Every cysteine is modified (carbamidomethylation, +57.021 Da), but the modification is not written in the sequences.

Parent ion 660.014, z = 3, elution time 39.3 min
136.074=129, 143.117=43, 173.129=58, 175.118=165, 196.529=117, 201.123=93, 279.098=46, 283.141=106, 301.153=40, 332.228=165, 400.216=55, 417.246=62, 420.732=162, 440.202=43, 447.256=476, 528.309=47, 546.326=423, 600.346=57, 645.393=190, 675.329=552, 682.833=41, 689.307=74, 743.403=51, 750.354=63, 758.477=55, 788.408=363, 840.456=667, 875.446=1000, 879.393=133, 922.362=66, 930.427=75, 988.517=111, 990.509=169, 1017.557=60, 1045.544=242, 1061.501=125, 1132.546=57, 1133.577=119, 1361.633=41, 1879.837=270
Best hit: KANKFEQSGLSLEELER
Conf.: probable
Modified residues: none; Formula: C85H140N24O30; Calculated mass: 1977.0167 Da; Matched intensity: 40%; Organism: Sordaria macrospora; Measured neutral mass: 1977.020 Da
Fragment ions:
136.074=129 ?, 143.117=43 ?, 173.129=58 ?, 175.118=165 y1, 196.529=117 ?, 201.123=93 ?, 279.098=46 ?, 283.141=106 ?, 301.153=40 ?, 332.228=165 ?, 400.216=55 y3-NH3, 417.246=62 y3, 420.732=162 ?, 440.202=43 ?, 447.256=476 ?, 528.309=47 ?, 546.326=423 ?, 600.346=57 ?, 645.393=190 ?, 675.329=552 y5, 682.833=41 ?, 689.307=74 ?, 743.403=51 ?, 750.354=63 ?, 758.477=55 ?, 788.408=363 y6, 840.456=667 ?, 875.446=1000 y7, 879.393=133 ?, 922.362=66 ?, 930.427=75 ?, 988.517=111 y8, 990.509=169 b9, 1017.557=60 ?, 1045.544=242 y9, 1061.501=125 ?, 1132.546=57 ?, 1133.577=119 ?, 1361.633=41 ?, 1879.837=270 ?

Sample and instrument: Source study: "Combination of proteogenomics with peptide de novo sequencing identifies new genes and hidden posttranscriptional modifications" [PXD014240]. The sample comes from Sordaria macrospora. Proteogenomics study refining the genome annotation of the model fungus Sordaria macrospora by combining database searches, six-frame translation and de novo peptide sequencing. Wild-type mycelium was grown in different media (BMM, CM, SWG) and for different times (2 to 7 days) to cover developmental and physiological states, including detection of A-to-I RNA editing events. Recorded for this sample: strain: R19027 (wild type); genotype: wild type; genome: PRJNA391581; material: mycelium; time: 7 days; medium: BMM liquid medium; method: trypsin digestion, pH 8. Digestion protease: trypsin.